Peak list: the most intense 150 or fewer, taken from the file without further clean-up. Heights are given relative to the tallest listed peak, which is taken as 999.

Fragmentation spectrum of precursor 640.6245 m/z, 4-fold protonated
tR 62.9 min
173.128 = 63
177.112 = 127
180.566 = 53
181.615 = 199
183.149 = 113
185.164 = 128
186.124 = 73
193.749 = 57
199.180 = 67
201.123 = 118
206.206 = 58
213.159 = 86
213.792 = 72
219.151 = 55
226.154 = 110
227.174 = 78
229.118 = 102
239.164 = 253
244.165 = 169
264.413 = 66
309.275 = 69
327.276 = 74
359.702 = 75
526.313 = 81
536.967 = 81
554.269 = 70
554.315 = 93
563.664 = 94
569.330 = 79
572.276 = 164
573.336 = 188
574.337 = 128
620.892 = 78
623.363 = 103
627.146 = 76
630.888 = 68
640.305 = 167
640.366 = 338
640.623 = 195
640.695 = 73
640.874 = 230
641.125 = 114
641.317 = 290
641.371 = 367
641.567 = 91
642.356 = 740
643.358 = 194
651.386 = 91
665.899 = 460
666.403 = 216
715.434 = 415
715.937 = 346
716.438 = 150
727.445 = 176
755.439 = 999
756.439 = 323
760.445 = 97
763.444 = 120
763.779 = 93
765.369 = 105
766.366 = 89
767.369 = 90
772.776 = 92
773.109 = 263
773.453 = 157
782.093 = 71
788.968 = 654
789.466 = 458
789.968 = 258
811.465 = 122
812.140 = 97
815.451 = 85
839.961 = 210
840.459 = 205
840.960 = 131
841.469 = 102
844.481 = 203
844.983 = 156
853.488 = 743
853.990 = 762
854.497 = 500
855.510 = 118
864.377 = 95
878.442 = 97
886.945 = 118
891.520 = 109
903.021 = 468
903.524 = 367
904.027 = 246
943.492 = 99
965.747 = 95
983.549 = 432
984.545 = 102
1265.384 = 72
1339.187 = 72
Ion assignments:
- y2, 244.165
- y12(2+), 665.899
- y13(2+), 715.434
- y14(2+), 788.968
- y14(3+), 526.313
- y15(2+), 853.488
- y15(3+), 569.330
- y16(2+), 903.021
- b6, 642.356
- b7, 755.439
- b9, 983.549
- b21(3+), 772.776
- y2-H2O, 226.154
- y15-H2O(2+), 844.481
- a7, 727.445
- precursor(4+), 640.623
- internal-IV-CO, 185.164
- internal-VE-CO, 201.123
- internal-IV, 213.159
- internal-VE, 229.118
- precursor(4+) M+1, 640.874
- precursor(4+) M+2, 641.125
- b6 M+1, 643.358
- y12(2+) M+1, 666.403
- y13(2+) M+1, 715.937
- y13(2+) M+2, 716.438
- b7 M+1, 756.439
- y14(2+) M+1, 789.466
- y14(2+) M+2, 789.968
- y15-H2O(2+) M+1, 844.983
- y15(2+) M+1, 853.990
- y15(2+) M+2, 854.497
- y16(2+) M+1, 903.524
- y16(2+) M+2, 904.027
- b9 M+1, 984.545
Best hit: ALRTEAIVEFVASGSRLRIFVPK
P(correct): 90%
Close rivals: none
Mods: none
Molecular formula: C117H195N33O31
Theoretical neutral mass: 2558.4697 Da
Share of listed intensity explained: 61%
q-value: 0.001
Protein match: Staphylococcal nuclease domain-containing protein 1 (Tudor-SN, Q9W0S7)
Protein positions: 534-556
Taxon: Drosophila melanogaster
Order not fixed by the main ion series: A1-A6, A12-V21, P22-K23

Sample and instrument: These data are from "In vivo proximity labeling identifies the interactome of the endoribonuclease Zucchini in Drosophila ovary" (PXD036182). Material from Drosophila melanogaster was analysed. Peptides were produced with trypsin as the protease. Fragment spectra were generated by HCD and measured on Orbitrap Eclipse.